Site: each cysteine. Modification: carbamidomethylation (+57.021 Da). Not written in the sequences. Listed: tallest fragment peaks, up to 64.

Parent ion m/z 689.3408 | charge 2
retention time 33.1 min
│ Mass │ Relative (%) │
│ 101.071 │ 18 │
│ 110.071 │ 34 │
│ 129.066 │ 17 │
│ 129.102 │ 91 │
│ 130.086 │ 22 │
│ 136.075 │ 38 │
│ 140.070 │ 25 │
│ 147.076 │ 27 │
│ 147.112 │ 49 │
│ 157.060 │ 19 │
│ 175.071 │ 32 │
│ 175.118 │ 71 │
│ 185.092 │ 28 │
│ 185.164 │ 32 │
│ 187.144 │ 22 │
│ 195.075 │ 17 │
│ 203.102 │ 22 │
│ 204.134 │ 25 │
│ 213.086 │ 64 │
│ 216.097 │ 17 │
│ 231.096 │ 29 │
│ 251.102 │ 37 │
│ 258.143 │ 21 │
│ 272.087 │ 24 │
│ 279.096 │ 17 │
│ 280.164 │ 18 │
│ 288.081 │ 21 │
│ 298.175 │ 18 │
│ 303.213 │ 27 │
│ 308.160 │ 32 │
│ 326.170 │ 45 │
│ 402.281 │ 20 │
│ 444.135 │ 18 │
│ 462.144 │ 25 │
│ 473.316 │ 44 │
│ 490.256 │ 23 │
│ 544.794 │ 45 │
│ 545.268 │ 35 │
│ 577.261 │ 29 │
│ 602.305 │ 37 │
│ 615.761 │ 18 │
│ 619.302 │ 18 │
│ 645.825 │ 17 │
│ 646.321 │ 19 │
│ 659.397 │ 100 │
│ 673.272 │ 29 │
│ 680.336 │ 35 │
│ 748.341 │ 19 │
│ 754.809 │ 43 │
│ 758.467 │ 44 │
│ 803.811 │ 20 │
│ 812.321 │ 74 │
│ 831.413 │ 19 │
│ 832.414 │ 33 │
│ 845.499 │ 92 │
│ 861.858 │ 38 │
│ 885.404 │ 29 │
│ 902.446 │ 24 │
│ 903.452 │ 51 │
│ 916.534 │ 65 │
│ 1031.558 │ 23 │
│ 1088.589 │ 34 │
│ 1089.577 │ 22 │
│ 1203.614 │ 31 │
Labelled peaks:
ion	m/z
y1 +R	175.12
y2 +K	303.21
y3 +V	402.28
y4 +A	473.32
y5 +W	659.40
y6 +V	758.47
y7 +S	845.50
y8 +A	916.53
y9 +D	1031.56
y10 +G	1088.59
y10^2+	544.79
y11 +D	1203.61
y11^2+	602.31
y12^2+ +S	645.83
b2 +SS	175.07
b5 +DGD	462.14
b2-H2O	157.06
b3-H2O	272.09
b5-H2O	444.14
a2	147.08
parent-H2O^2+	680.34
internal ASV	258.14
internal DGD	288.08
y12^2+ isotope	646.32
Candidates:
1. SSDGDASVWAVKR, secure
Monoisotopic mass: 1376.6684 Da; Error: -1.0 ppm; Backbone bonds with an ion: 12 of 12; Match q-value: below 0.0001; Residues the ladder does not order: none

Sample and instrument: The analysed material came from Nasonia vitripennis. The protease here was trypsin. Measurements were performed with Q Exactive HF as the instrument.